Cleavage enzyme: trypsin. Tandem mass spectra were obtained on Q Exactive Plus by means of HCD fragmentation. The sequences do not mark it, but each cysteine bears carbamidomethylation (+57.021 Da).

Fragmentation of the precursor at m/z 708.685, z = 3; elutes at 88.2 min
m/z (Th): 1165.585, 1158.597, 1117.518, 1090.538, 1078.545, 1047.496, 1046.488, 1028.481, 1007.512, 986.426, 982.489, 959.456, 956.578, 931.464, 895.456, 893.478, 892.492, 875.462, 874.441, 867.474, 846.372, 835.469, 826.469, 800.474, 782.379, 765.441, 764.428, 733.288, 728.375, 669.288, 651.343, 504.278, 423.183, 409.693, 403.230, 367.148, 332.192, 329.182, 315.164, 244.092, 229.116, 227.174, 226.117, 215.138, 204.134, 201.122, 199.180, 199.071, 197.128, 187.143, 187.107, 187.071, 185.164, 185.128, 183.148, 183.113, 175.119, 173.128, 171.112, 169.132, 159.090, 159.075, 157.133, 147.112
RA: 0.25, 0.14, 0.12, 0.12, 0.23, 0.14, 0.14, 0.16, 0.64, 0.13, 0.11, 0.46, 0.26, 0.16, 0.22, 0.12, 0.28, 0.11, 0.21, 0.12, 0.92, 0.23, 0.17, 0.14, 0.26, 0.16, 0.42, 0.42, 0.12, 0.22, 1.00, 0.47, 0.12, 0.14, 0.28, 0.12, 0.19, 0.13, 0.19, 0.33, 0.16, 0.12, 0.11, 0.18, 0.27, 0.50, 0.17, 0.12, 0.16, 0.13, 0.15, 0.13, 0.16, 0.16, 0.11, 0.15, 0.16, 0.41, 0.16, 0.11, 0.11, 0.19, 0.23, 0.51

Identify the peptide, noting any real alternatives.
AGM[Oxidation]ERGDLLSAN[Deamidated]GAIFTAQGK
Chance of being right: 95%

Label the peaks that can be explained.
147.112 -> y1, 204.134 -> y2, 332.192 -> y3, 403.230 -> y4, 504.278 -> y5, 651.343 -> y6, 764.428 -> y7, 835.469 -> y8, 892.492 -> y9, 1007.512 -> y10, 1078.545 -> y11, 1165.585 -> y12, 733.288 -> b7, 367.148 -> b7²⁺, 846.372 -> b8, 959.456 -> b9, 1046.488 -> b10, 1117.518 -> b11, 187.107 -> y2-NH3, 315.164 -> y3-NH3, 875.462 -> y9-NH3, 669.288 -> b7-CH4SO, 782.379 -> b8-CH4SO, 895.456 -> b9-CH4SO, 982.489 -> b10-CH4SO, 1028.481 -> b10-H2O, 931.464 -> a9, 157.133 -> int AI-CO, 159.075 -> int SA, 173.128 -> int LS-CO, 183.113 -> int LS-H2O, 185.128 -> int AI, 187.071 -> int AN[Deamidated], 199.180 -> int LL-CO, 201.122 -> int LS, 227.174 -> int LL, 229.116 -> int DL, 244.092 -> int AN[Deamidated]G, 1047.496 -> b10 iso1